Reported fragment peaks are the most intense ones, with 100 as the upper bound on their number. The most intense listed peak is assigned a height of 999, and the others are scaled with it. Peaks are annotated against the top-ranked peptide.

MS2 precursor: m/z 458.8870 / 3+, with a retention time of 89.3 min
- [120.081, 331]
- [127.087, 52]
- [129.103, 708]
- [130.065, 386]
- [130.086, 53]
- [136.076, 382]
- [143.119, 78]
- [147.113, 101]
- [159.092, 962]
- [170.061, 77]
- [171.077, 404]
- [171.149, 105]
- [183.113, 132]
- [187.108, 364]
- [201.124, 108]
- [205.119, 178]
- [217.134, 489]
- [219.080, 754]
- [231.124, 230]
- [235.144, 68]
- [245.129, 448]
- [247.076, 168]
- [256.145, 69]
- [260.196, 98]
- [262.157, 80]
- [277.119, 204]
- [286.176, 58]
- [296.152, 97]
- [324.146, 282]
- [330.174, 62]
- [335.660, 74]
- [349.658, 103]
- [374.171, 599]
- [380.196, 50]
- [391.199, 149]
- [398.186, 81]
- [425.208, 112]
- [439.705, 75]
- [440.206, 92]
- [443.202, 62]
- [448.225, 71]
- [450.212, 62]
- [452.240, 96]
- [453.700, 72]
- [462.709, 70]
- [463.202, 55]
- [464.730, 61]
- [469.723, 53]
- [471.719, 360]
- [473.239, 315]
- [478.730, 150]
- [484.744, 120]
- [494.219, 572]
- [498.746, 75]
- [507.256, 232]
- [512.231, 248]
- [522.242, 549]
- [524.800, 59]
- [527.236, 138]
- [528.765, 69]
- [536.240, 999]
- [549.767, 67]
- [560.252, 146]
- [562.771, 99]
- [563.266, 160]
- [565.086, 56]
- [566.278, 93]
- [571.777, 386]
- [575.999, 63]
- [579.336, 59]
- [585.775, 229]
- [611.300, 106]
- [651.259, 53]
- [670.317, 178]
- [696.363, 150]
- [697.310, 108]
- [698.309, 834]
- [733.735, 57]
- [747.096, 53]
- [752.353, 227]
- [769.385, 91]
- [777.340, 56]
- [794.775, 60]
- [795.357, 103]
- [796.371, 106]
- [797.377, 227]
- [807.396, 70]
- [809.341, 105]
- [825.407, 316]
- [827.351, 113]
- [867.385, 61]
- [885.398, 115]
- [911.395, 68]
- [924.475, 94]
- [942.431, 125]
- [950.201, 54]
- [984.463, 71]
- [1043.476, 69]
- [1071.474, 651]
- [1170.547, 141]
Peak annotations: 205.12 -> y2 +VS, 247.08 -> b2 +DM, 512.23 -> b4 +KH, 698.31 -> b5 +W, 349.66 -> b5^2+, 795.36 -> b6 +P, 398.19 -> b6^2+, 942.43 -> b7 +F, 471.72 -> b7^2+, 1071.47 -> b8 +E, 536.24 -> b8^2+, 1170.55 -> b9 +V, 585.78 -> b9^2+, 187.11 -> y2-H2O, 286.18 -> y3-H2O, 494.22 -> b4-H2O, 462.71 -> b7-H2O^2+, 463.20 -> b7-NH3^2+, 527.24 -> b8-H2O^2+, 219.08 -> a2, 670.32 -> a5, 1043.48 -> a8, 374.17 -> PFE internal, 452.24 -> KHW internal, 473.24 -> PFEV internal, 560.25 -> WPFE internal, 120.08 -> imm F, 159.09 -> imm W
Plausible peptides:
  DMKHWPFEVVS | very high, 99%
Formula: C64H91N15O17S; Bond coverage: 7 of 10; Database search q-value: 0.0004; Neutral mass: 1373.639 Da; Order not shown by the fragments: D1-M2, K3-H4, V10-S11

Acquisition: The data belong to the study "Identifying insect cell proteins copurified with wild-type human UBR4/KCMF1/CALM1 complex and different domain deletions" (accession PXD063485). Organism(s): Trichoplusia ni. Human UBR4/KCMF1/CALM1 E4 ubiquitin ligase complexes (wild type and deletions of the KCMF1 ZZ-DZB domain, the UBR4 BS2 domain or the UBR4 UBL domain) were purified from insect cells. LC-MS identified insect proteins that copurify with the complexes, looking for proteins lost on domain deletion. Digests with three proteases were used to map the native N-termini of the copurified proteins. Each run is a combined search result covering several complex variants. Sample details: strain: High Five cells; material: purified recombinant human UBR4/KCMF1/CALM1 complex with copurified insect proteins; extract: HisTrap affinity and size-exclusion purification. The peptides come from proteins digested with Asp-N. Which instrument and fragmentation? Orbitrap Exploris 480 and HCD.